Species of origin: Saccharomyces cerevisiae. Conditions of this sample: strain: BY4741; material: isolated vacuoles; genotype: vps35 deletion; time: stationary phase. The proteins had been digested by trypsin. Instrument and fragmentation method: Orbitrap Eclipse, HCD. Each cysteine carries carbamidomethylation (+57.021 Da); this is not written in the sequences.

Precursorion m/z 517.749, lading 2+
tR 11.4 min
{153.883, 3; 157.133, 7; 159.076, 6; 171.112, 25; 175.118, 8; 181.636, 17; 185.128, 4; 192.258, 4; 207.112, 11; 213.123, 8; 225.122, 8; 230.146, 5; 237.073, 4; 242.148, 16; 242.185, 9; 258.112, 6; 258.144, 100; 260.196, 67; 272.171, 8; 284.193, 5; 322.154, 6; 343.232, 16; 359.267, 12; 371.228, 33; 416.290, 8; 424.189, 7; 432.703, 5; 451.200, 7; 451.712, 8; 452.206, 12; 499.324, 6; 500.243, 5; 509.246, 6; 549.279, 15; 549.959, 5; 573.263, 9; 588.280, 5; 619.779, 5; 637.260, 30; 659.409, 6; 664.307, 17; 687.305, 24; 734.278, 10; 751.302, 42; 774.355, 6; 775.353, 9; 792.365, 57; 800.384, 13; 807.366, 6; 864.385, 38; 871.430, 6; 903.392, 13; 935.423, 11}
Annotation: 171.112 (b2); 175.118 (y1); 284.193 (b3); 322.154 (y2); 424.189 (y7-NH3(2+)); 451.200 (y3); 573.263 (y5-CH4SO); 637.260 (y5); 687.305 (y6-CH4SO); 734.278 (y6-NH3); 751.302 (y6); 800.384 (y7-CH4SO); 864.385 (y7); 871.430 (y8-CH4SO); 935.423 (y8)
Best match: VALNGEEM[+15.9949]R (prob. 0.99)
Modifications: oxidation on M8
Chemical formula: C41H71N13O16S
Matched intensity: 31%
Bond coverage: 7 of 8
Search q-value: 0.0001
From protein: Phospholipid-transporting ATPase DNF2 (DNF2, Q12675)
Location: 1122-1130